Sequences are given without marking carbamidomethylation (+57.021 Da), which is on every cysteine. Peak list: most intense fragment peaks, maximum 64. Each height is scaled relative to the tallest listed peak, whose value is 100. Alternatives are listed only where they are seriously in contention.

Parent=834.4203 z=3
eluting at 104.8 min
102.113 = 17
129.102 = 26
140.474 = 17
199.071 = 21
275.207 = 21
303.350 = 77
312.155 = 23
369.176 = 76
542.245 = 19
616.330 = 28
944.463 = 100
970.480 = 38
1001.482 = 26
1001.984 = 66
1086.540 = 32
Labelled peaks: 275.207 (y2) | 616.330 (y5) | 970.480 (y8) | 944.463 (y16(2+)) | 1001.482 (y17(2+)) | 1086.540 (y19(2+)) | 129.102 (y1-H2O) | 199.071 (b2-H2O) | 312.155 (b3-H2O) | 369.176 (b4-H2O) | 542.245 (internal-PDTDI)
Candidates:
#1 ESLGLNPDTDIFTKPEQPEDKK, fairly confident
PTMs: none; Molecular formula: C109H173N27O40; Precursor mass error: +2.3 ppm; Matched intensity: 70%; Backbone bonds with an ion: 6 of 21; Neutral mass: 2500.239 Da; Residues the ladder does not order: E1-L3, G4-L5, P7-K14, P15-Q17, P18-D20

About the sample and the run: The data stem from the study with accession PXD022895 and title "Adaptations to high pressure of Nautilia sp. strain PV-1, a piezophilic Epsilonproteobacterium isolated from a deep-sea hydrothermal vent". The analysed material came from Nautilia sp. PV-1. Experimental condition: strain: PV-1; material: cells; genome: NZ_CP026530. Proteolysis: trypsin. Spectra were acquired on Q Exactive HF.